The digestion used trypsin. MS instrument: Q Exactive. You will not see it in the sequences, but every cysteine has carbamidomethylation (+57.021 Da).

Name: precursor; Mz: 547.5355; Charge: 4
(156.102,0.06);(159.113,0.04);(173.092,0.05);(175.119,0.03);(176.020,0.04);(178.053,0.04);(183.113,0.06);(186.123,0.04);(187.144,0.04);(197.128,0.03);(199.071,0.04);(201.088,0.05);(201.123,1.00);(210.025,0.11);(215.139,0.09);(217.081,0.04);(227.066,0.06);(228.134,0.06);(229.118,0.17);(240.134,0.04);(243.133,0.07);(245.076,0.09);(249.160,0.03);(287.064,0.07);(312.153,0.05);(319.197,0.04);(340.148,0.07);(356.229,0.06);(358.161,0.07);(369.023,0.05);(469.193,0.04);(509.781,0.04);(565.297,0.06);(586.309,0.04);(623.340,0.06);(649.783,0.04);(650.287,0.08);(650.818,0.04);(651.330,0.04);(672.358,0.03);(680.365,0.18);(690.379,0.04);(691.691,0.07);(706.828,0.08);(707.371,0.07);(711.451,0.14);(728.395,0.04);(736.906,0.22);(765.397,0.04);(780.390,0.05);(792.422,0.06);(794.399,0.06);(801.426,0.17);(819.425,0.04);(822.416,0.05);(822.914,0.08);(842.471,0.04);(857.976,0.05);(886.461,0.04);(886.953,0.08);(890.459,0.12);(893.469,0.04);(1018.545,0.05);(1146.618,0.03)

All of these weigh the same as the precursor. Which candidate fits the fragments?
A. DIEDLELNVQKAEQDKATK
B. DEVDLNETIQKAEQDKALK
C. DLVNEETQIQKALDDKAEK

A. A count of matched b and y ions gives 14 for A, 1 for B and 1 for C.

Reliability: firm
Assigned peaks: 319.20 y(3) | 690.38 y(6) | 819.43 y(7) | 890.46 y(8) | 1018.55 y(9) | 509.78 y(9)++ | 1146.62 y(10) | 623.34 y(11)++ | 680.37 y(12)++ | 736.91 y(13)++ | 801.43 y(14)++ | 857.98 y(15)++ | 229.12 b(2) | 358.16 b(3) | 672.36 y(6)-H2O | 565.30 y(10)-NH3++ | 728.40 y(13)-NH3++ | 792.42 y(14)-H2O++ | 340.15 b(3)-H2O | 201.12 a(2) | 173.09 internal AT | 201.09 internal AE | 215.14 internal IE-CO | 217.08 internal ED-CO | 227.07 internal ED-H2O | 228.13 internal LN | 243.13 internal IE | 245.08 internal ED | 356.23 internal VQK